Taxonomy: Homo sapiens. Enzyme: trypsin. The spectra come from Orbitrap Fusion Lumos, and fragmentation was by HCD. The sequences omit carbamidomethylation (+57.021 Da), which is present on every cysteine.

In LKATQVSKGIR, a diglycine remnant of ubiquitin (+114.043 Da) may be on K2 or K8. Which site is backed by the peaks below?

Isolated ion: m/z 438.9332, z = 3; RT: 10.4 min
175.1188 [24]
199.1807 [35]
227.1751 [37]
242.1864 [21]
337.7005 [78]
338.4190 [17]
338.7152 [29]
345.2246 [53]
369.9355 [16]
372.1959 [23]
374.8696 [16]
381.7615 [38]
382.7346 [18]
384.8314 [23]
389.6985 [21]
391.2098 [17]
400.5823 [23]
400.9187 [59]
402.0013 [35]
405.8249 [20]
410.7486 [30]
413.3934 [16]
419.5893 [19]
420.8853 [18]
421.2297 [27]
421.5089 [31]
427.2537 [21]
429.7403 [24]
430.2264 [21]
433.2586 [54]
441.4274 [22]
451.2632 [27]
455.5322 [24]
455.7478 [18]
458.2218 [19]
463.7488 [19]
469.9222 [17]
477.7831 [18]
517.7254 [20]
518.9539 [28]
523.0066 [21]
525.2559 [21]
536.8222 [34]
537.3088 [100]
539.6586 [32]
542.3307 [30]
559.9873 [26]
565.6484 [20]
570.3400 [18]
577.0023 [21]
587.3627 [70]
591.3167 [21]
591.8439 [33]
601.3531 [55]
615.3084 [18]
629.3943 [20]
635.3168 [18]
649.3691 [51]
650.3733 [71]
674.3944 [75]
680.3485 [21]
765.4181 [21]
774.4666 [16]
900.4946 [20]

The peptide is LKATQVSK[GG]GIR; the site is K8. There is a fit between y5^2+ at 337.7005, y9^2+ at 537.3088 and y5 at 674.3944 and K8, and none between y5^2+ at 337.7005, y9^2+ at 537.3088 and y5 at 674.3944 and K2.

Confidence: 0.99
Assigned peaks: 537.31 y9^2+, 337.70 y5^2+, 674.39 y5, 587.36 y4, 601.35 y10^2+, 433.26 parent-NH3^3+, 345.22 y3, 542.33 b5, 451.26 y7^2+, 175.12 y1, 242.19 b2, 570.34 y4-NH3